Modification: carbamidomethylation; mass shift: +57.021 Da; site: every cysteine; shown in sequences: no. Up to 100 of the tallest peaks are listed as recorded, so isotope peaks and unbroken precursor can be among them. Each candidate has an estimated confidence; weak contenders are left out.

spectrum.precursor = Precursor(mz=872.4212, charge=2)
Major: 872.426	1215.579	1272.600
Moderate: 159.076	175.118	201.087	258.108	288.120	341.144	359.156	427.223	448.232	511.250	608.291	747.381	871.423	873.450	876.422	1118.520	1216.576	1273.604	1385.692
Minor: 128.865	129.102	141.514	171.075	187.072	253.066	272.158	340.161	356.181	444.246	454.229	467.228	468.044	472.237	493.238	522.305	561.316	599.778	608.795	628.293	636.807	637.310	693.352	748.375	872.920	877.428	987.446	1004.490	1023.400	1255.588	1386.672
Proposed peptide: TGEALGPNQEGEICLR (0.98)
Molecular formula: C71H118N22O27S; Matched intensity: 76%; Bonds covered: 12 of 15; Neutral mass: 1742.828 Da; Order not fixed by the main ion series: T1-G2, G11-E12, C14-L15
Identified fragments:
* 175.118 = y1
* 448.232 = y3
* 561.316 = y4
* 747.381 = y6
* 876.422 = y7
* 1004.490 = y8
* 1118.520 = y9
* 1215.579 = y10
* 608.291 = y10^2
* 1272.600 = y11
* 636.807 = y11^2
* 1385.692 = y12
* 693.352 = y12^2
* 159.076 = b2
* 288.120 = b3
* 359.156 = b4
* 472.237 = b5
* 987.446 = y8-17
* 599.778 = y10-17^2
* 628.293 = y11-17^2
* 341.144 = b4-18
* 454.229 = b5-18
* 511.250 = b6-18
* 444.246 = a5
* 187.072 = GE internal
* 201.087 = EA internal
* 258.108 = QE internal
* 340.161 = PNQ internal
* 608.795 = y10^2+i
* 637.310 = y11^2+i
* 877.428 = y7+i
* 1216.576 = y10+i
* 1273.604 = y11+i

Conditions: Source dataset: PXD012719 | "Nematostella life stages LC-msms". Organism: Nematostella vectensis. Protein digestion was performed with trypsin. Acquisition details: instrument Q Exactive, fragmentation HCD.